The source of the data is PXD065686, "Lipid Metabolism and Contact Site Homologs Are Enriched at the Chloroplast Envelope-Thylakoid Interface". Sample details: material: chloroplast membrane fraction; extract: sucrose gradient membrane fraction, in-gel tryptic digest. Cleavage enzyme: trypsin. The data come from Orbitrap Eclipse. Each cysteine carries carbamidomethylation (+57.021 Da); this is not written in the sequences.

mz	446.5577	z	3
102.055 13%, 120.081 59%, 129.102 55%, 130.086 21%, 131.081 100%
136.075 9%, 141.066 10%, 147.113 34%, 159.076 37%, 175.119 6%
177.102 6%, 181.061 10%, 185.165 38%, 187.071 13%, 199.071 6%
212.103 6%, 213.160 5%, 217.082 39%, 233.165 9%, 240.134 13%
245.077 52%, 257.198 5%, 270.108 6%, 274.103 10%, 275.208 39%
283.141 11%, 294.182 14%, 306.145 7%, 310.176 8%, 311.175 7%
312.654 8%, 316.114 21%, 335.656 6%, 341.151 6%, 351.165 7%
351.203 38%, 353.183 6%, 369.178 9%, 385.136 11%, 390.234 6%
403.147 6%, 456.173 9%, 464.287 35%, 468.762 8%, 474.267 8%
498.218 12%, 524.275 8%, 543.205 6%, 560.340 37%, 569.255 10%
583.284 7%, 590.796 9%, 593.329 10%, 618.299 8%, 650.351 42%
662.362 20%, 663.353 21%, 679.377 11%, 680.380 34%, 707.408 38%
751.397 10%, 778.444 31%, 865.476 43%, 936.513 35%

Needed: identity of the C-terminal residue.
That is lysine (K).

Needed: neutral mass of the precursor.
1336.651 Da, where the mass equals 3 times (m/z − 1.00728).

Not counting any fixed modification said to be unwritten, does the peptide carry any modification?
Negative.

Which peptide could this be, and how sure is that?
EKEEATGELGFK (prob. 0.99)

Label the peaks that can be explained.
147.113 y1
294.182 y2
351.203 y3
464.287 y4
593.329 y5
650.351 y6
751.397 y7
129.102 y1-H2O
130.086 y1-NH3
240.134 b2-H2O
369.178 b3-H2O
498.218 b4-H2O
569.255 b5-H2O
335.656 b6-H2O++
102.055 a1
120.081 immonium F
Looks chimeric with: SADEASAFIGDKK/3 at m/z 446.89, with b2 159.076, b3 274.103, y2 275.208, y3 390.234, b4 403.147, y5 560.340, y6 707.408, y7 778.444, y8 865.476, y9 936.513